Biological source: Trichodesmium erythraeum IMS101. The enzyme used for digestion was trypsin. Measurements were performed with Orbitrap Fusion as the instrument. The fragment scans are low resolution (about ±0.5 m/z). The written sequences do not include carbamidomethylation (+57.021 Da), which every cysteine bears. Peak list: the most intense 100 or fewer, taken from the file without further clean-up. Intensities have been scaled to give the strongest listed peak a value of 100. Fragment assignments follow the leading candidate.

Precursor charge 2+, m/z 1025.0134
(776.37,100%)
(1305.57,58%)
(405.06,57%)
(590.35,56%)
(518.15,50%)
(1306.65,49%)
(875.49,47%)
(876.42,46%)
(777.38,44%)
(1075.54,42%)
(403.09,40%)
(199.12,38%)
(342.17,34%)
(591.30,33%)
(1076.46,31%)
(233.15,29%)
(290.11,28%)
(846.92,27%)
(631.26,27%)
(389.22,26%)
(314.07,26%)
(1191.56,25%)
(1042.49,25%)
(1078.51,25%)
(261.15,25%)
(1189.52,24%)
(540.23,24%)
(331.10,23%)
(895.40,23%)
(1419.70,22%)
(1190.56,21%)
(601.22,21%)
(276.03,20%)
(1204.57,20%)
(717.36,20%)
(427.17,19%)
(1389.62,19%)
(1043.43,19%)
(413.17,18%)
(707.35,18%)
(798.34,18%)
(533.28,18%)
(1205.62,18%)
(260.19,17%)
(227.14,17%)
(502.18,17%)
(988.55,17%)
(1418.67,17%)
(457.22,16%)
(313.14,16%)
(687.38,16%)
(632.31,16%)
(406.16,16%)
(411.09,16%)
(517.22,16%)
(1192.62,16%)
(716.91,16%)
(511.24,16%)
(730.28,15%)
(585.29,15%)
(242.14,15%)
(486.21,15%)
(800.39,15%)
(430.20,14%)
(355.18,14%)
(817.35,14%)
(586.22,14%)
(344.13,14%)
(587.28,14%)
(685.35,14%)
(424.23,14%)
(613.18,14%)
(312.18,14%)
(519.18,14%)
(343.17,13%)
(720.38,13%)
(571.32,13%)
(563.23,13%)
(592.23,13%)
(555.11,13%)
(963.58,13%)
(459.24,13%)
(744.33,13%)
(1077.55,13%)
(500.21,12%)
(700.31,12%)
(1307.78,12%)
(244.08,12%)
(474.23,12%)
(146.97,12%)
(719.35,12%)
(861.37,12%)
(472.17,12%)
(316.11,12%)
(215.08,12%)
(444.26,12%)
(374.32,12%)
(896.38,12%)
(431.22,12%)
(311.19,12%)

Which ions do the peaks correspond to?
y1	146.97
a2	199.12
b2	227.14
y2-18	242.14
y2	260.19
b3	342.17
a4	474.23
b4	502.18
y4	533.28
y5	590.35
b5-18	613.18
b5	631.26
y6	719.35
b6	744.33
y7	776.37
y7 isotope	777.38
a7	817.35
y8	875.49
y9	988.55
y10	1075.54
y10 isotope	1076.46
y11	1204.57
y11 isotope	1205.62
y12	1305.57
y12 isotope	1306.65
y13	1418.67

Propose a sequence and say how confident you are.
LLDCEITESIVGEGCILK
Assignment confidence: almost certain, 99%

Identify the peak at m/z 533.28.
m/z 533.28 corresponds to y4, i.e. the last 4 residues (CILK), charge 1+.

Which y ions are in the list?
y1, y2, y4, y5, y6, y7, y8, y9, y10, y11, y12 and y13.